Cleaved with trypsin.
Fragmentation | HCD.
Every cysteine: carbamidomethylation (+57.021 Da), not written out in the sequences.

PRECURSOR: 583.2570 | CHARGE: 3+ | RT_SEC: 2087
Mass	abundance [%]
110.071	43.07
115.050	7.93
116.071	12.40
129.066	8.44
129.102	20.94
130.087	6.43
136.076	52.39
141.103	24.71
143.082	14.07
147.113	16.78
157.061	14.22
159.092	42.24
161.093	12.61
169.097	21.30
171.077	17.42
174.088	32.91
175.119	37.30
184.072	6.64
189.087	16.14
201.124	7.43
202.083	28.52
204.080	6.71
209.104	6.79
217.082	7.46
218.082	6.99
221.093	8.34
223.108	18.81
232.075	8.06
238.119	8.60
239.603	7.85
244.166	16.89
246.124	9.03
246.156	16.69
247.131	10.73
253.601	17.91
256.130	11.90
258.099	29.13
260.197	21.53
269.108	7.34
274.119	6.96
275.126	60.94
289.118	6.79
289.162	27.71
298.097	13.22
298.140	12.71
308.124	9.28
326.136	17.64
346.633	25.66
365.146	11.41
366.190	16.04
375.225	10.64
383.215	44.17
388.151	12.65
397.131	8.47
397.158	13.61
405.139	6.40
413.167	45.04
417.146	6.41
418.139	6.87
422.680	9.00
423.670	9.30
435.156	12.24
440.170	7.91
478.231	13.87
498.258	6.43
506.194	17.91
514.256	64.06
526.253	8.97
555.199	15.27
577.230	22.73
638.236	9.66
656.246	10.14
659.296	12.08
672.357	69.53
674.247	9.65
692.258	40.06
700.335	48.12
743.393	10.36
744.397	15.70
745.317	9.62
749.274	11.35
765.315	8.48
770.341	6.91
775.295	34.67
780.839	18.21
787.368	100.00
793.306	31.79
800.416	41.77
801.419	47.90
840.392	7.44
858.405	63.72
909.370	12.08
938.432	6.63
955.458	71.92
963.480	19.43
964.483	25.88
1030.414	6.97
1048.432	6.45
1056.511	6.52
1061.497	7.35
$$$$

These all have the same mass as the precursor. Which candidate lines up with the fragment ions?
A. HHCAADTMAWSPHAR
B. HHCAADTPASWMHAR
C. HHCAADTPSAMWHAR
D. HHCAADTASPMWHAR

HHCAADTPASWMHAR, option B.

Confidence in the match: 99%
Annotated peaks:
787.368 → y6
955.458 → y8
514.256 → y4
858.405 → y7
275.126 → b2
700.335 → y5
383.215 → y3
110.071 → imm H
159.092 → imm W
692.258 → b6
175.119 → y1
775.295 → b7-H2O
793.306 → b7
346.633 → b6++
141.103 → internal PA-CO
577.230 → b5
169.097 → internal PA
253.601 → b4++
506.194 → b4
246.156 → y2
189.087 → internal DT-CO
366.190 → y3-NH3
143.082 → internal AA
478.231 → y8++
397.158 → b7++
298.097 → internal HC
388.151 → b7-H2O++
435.156 → b3
256.130 → internal PAS
247.131 → a2
674.247 → b6-H2O
246.124 → internal SW-CO
238.119 → internal PAS-H2O
765.315 → a7
232.075 → internal CA
440.170 → internal HCAA
217.082 → internal DT
840.392 → y7-H2O
269.108 → internal MH
218.082 → b3++
1030.414 → b10-H2O
274.119 → internal SW
770.341 → y6-NH3
418.139 → internal CAAD
209.104 → internal HA
289.118 → b5++
204.080 → internal CA-CO
938.432 → y8-NH3
1056.511 → y9
1048.432 → b10
417.146 → b3-H2O